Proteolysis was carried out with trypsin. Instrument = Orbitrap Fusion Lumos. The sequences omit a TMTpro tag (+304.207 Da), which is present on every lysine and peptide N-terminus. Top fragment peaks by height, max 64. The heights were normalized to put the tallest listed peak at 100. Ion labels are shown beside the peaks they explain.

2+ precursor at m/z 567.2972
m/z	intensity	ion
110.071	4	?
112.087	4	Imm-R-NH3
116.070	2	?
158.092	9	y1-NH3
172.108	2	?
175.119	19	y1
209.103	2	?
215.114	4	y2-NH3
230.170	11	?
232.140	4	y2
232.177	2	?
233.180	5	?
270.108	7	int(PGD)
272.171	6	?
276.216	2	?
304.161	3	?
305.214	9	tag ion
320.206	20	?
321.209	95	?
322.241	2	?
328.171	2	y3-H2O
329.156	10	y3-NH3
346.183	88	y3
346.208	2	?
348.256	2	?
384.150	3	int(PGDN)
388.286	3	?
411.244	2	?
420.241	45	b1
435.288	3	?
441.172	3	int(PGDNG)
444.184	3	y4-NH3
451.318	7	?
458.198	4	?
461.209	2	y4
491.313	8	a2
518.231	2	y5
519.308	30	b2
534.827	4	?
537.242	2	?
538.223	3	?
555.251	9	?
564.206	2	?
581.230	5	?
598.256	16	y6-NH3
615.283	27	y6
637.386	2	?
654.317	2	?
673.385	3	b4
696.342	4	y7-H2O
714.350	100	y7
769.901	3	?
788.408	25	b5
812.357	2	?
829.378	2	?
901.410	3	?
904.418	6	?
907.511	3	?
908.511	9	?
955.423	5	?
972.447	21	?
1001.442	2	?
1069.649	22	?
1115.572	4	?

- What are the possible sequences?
  DVPGDNGR
Estimated confidence: very high

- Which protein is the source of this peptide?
  Aldehyde oxidase 3 (Aox3, G3X982), residues 646 to 653.

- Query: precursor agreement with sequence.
  Using the theoretical m/z of 567.2971, one obtains an error of +0.1 ppm.

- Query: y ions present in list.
  y1, y2, y3, y4, y5, y6 and y7.

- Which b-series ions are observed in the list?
  b1, b2, b4 and b5.